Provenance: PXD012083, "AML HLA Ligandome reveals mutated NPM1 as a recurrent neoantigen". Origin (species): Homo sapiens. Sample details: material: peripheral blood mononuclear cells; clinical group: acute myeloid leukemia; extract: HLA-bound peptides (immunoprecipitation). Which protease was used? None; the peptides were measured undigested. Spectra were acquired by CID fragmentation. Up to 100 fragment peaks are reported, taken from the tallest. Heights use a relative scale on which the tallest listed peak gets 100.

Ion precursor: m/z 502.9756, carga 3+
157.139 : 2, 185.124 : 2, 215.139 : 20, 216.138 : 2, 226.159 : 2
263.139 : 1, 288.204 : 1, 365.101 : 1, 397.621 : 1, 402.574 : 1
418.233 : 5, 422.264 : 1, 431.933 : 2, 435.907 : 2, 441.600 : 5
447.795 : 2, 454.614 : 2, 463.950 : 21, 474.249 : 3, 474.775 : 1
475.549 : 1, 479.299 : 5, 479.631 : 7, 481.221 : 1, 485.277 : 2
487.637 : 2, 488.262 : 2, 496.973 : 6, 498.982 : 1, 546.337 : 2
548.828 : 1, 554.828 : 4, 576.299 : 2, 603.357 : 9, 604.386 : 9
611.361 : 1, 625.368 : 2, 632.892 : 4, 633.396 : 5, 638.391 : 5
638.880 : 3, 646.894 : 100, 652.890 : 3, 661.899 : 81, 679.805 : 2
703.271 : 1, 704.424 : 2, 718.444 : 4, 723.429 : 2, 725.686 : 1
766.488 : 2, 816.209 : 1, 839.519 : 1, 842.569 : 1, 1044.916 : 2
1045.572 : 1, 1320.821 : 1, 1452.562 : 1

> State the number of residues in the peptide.
Peptide length = 14 residues.

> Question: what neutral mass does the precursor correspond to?
Taking the proton mass 1.00728 off the m/z and then multiplying by 3 gives 1505.905 Da.

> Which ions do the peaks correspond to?
215.14  y2
441.60  y12^3
447.80  y8^2
479.30  y13^3
479.63  y13^3 13C
496.97  precursor-H2O^3
548.83  b10^2
604.39  y11^2
638.39  y6
646.89  b12^2
652.89  y12-H2O^2
661.90  y12^2
718.44  y13^2
723.43  b7-H2O
766.49  y7

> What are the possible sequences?
ALDANKKKRAPVPV 0.99